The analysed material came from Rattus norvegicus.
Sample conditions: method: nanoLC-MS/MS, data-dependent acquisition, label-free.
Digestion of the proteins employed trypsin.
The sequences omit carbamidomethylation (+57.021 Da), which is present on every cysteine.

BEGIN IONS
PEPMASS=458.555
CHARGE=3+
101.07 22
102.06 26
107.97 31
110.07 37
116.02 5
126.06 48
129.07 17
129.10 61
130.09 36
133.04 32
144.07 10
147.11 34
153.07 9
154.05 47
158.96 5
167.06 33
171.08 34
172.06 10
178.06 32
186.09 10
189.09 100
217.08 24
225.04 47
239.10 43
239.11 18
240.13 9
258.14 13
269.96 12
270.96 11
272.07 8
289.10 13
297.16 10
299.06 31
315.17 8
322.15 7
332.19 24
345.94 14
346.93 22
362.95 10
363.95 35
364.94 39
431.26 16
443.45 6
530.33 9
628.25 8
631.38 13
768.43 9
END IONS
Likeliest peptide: SECQTHTVVGQK
Conf.: high
Also possible: -
Mods: only the fixed ones
Formula: C55H92N18O21S
Backbone bonds with an ion: 7 of 11
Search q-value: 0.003
Protein: Odorant-binding protein (Obp1f, P08937)
Species: Rattus norvegicus
Neutral mass: 1372.643 Da
What each peak is:
* 101.07 = Imm-Q
* 102.06 = Imm-E
* 110.07 = Imm-H
* 129.10 = y1-H2O
* 130.09 = y1-NH3
* 133.04 = Imm-C(cam)
* 147.11 = y1
* 189.09 = a2
* 217.08 = b2
* 258.14 = y2-NH3
* 315.17 = y3-NH3
* 332.19 = y3
* 431.26 = y4
* 530.33 = y5
* 631.38 = y6
* 768.43 = y7